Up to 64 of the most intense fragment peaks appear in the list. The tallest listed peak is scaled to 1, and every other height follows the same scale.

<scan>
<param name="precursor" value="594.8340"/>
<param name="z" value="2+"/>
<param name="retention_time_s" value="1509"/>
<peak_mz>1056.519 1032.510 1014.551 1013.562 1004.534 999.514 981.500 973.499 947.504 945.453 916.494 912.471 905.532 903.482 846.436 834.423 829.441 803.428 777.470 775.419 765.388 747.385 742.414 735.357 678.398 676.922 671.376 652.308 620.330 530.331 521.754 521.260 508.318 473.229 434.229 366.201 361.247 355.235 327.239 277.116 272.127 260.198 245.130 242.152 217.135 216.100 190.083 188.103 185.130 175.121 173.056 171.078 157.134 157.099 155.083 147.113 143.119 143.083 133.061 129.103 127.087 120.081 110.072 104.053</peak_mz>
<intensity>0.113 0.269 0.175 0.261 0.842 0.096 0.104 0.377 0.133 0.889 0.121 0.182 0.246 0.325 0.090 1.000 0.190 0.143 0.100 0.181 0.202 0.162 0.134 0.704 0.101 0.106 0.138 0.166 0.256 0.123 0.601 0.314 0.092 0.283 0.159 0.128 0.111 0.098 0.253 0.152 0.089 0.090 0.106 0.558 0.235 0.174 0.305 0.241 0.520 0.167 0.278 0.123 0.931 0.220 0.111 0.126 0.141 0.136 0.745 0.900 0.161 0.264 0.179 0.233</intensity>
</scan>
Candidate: ALGLVDVSTEGK
Match probability: 99%
Also possible: n/a
Chemical formula: C51H89N13O19; Matched intensity: 40%; Backbone bonds with an ion: 8 of 11; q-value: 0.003; Precursor neutral mass: 1187.653 Da; Stretches of unproven order: A1-L2, T9-G11
Peak identities: y_1-H2O 129.103, y_1 147.113, a_2 157.134, b_2 185.130, b_3 242.152, a_4 327.239, b_4 355.235, y_4 434.229, y_5 521.260, y_6 620.330, y_7 735.357, y_8 834.423, y_9 947.504, y_10 1004.534

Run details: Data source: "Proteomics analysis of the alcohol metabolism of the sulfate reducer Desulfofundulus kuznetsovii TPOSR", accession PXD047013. Organism: Desulfofundulus sp. TPOSR. The sample: strain: TPOSR (DSM 110707); genome: GCF_011393055.1; material: cells; treatment: methanol (20 mM) as electron donor; time: mid-exponential phase. The protein sample was treated with trypsin for digestion. Fragmentation by HCD; spectra measured on Orbitrap Exploris 480.